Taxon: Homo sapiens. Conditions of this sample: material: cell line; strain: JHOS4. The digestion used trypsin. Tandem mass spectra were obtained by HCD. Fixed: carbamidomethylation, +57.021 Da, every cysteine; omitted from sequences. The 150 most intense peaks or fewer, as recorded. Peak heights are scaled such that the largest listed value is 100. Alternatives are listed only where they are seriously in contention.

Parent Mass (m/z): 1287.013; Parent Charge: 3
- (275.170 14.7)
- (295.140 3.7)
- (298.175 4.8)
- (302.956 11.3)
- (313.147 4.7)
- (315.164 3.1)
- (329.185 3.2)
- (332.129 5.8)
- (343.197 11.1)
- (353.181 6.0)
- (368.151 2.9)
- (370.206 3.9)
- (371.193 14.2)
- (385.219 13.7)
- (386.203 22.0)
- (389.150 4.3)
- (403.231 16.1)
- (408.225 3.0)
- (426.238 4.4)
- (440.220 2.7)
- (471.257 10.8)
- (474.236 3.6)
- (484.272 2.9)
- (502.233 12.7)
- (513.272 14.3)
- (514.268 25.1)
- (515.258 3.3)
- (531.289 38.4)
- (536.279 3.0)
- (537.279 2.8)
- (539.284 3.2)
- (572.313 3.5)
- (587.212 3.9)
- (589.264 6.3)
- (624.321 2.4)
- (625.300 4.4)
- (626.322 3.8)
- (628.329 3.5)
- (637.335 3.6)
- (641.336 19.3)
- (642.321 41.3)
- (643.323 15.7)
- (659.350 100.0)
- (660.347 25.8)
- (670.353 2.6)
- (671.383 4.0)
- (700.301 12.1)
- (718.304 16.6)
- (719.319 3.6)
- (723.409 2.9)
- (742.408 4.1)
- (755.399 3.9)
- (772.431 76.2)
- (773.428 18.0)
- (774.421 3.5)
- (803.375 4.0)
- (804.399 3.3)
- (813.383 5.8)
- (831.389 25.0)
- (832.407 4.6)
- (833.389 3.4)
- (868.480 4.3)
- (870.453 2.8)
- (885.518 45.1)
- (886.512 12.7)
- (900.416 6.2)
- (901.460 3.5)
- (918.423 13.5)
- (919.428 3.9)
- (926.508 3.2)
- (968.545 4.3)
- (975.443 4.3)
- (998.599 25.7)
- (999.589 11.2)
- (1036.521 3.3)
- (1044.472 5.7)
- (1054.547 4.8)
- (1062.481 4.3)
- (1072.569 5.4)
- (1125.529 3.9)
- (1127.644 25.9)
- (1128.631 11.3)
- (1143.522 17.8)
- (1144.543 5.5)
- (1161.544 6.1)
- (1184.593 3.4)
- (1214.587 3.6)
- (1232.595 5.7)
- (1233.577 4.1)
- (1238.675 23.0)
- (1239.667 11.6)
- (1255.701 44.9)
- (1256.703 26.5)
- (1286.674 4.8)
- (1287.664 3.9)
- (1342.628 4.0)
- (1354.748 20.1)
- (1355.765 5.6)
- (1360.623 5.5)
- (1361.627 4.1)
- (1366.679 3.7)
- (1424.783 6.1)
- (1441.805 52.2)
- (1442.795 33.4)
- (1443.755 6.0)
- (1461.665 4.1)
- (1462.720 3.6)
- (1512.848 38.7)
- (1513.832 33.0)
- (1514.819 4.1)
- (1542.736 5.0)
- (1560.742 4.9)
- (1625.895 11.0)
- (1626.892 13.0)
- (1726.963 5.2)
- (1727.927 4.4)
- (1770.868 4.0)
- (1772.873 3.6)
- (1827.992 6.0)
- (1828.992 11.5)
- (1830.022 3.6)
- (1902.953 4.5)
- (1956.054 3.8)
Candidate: MEAGLSELSGSVAQTVTQLQTTLASVQELLIQQQQK picked at isotope +1
Reliability: probable, 90%
Modified residues: none; Molecular formula: C164H281N45O59S; Monoisotopic mass: 3857.0092 Da; Bonds covered: 30 of 35; From protein: Peroxisomal membrane protein PEX14 (PEX14, O75381)
Assignments: [(275.170, "y2+"), (315.164, "internal SVQ"), (332.129, "b3+"), (343.197, "internal TQL"), (353.181, "internal QEL-H2O"), (370.206, "internal QLQ"), (371.193, "internal QEL"), (385.219, "y3-H2O+"), (386.203, "y3-NH3+"), (389.150, "b4+"), (403.231, "y3+"), (471.257, "internal TQLQ"), (474.236, "a5+"), (484.272, "internal QELL"), (502.233, "b5+"), (514.268, "y4-NH3+"), (531.289, "y4+"), (589.264, "b6+"), (642.321, "y5-NH3+"), (643.323, "y5-NH3+ isotope"), (659.350, "y5+"), (660.347, "y5+ isotope"), (700.301, "b7-H2O+"), (718.304, "b7+"), (755.399, "y6-NH3+"), (772.431, "y6+"), (773.428, "y6+ isotope"), (813.383, "b8-H2O+"), (831.389, "b8+"), (868.480, "y7-NH3+"), (885.518, "y7+"), (900.416, "b9-H2O+"), (918.423, "b9+"), (919.428, "b9+ isotope"), (975.443, "b10+"), (998.599, "y8+"), (1044.472, "b11-H2O+"), (1062.481, "b11+"), (1127.644, "y9+"), (1143.522, "b12-H2O+"), (1161.544, "b12+"), (1214.587, "b13-H2O+"), (1232.595, "b13+"), (1238.675, "y10-NH3+"), (1255.701, "y10+"), (1256.703, "y10+ isotope"), (1286.674, "p+++"), (1342.628, "b14-H2O+"), (1354.748, "y11+"), (1360.623, "b14+"), (1361.627, "b14+ isotope"), (1424.783, "y12-NH3+"), (1441.805, "y12+"), (1461.665, "b15+"), (1512.848, "y13+"), (1542.736, "b16-H2O+"), (1560.742, "b16+"), (1625.895, "y14+"), (1626.892, "y30-NH3++"), (1726.963, "y15+"), (1827.992, "y16+"), (1828.992, "y16+ isotope"), (1902.953, "b19+"), (1956.054, "y17+")]